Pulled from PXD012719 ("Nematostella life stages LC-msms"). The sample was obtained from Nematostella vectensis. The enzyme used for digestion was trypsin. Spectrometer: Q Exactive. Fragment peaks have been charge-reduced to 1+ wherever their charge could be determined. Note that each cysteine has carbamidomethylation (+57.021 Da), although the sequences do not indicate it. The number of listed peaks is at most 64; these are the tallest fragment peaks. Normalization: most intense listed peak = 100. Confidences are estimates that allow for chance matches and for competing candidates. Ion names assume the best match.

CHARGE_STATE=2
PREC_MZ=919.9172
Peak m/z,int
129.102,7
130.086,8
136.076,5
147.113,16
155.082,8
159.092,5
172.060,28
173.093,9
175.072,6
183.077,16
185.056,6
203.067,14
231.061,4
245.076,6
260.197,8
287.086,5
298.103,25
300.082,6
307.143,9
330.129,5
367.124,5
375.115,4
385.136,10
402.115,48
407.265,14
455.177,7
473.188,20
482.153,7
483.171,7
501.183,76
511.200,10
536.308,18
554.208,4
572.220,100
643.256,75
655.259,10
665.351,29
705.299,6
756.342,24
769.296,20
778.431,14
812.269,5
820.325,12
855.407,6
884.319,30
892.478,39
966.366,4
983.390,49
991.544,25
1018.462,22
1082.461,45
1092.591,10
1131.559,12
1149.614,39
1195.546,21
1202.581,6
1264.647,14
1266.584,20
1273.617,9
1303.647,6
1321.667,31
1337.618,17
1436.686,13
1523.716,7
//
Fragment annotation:
m/z 147.113: y(1) +K
m/z 260.197: y(2) +I
m/z 407.265: y(3) +F
m/z 536.308: y(4) +E
m/z 665.351: y(5) +E
m/z 778.431: y(6) +I
m/z 892.478: y(7) +N
m/z 991.544: y(8) +V
m/z 1092.591: y(9) +T
m/z 1149.614: y(10) +G
m/z 1264.647: y(11) +D
m/z 1321.667: y(12) +G
m/z 1436.686: y(13) +D
m/z 1523.716: y(14) +S
m/z 855.407: y(16)++ +AD
m/z 129.102: y(1)-H2O
m/z 130.086: y(1)-NH3
m/z 1303.647: y(12)-H2O
m/z 183.077: b(2)-H2O
m/z 298.103: b(3)-H2O
m/z 385.136: b(4)-H2O
m/z 173.093: a(2)
m/z 375.115: int DSDG
Candidate peptides:
1) EADSDGDGTVNIEEFIK	99%
Mods: none | Molecular formula: C77H119N19O33 | Error: -1.0 ppm | Matched intensity: 32% | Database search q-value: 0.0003 | Organism: Nematostella vectensis | Precursor neutral mass: 1837.820 Da | Stretches of unproven order: A2-D3